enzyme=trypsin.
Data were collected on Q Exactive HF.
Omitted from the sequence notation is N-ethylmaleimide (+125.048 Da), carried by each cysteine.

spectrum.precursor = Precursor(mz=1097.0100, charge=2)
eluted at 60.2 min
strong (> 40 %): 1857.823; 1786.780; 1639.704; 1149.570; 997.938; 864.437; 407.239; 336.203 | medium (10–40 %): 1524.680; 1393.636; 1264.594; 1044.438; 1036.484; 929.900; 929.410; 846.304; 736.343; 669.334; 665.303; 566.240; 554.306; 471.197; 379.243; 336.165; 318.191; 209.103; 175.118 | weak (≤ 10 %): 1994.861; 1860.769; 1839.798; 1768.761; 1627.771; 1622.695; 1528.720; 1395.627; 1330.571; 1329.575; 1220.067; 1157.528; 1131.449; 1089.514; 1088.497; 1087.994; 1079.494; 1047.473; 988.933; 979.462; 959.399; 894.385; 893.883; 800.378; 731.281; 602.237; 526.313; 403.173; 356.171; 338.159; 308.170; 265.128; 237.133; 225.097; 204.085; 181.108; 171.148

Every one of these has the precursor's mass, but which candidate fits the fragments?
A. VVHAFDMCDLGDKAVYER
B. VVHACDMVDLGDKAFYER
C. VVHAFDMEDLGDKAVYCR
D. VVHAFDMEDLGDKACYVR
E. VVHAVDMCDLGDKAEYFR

Select C (VVHAFDMEDLGDKAVYCR). Matched b and y ions stand at 16 for A, 10 for B, 30 for C, 27 for D and 10 for E.

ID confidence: near certain
Labelled peaks:
ion	m/z
a2	171.148
y1	175.118
internal HA-CO	181.108
internal HA	209.103
internal VH	237.133
internal VHA	308.170
b3-H2O	318.191
b3	336.203
internal HAF	356.171
a4	379.243
y2	403.173
b4	407.239
internal HAFD	471.197
a5	526.313
b5	554.306
y3	566.240
y4	665.303
b6	669.334
y5	736.343
b7	800.378
y6	864.437
y14^2	893.883
y14^2+i	894.385
b8	929.410
y7	979.462
y16-H2O^2	988.933
y16^2	997.938
y8	1036.484
b9	1044.438
y17^2	1047.473
parent-H2O^2	1087.994
parent-NH3^2	1088.497
y9	1149.570
b10	1157.528
y10	1264.594
b12	1329.575
b12+i	1330.571
y11	1393.636
y12	1524.680
b14	1528.720
y13-NH3	1622.695
b15	1627.771
y13	1639.704
y14-H2O	1768.761
y14	1786.780
y15-H2O	1839.798
y15	1857.823
y16	1994.861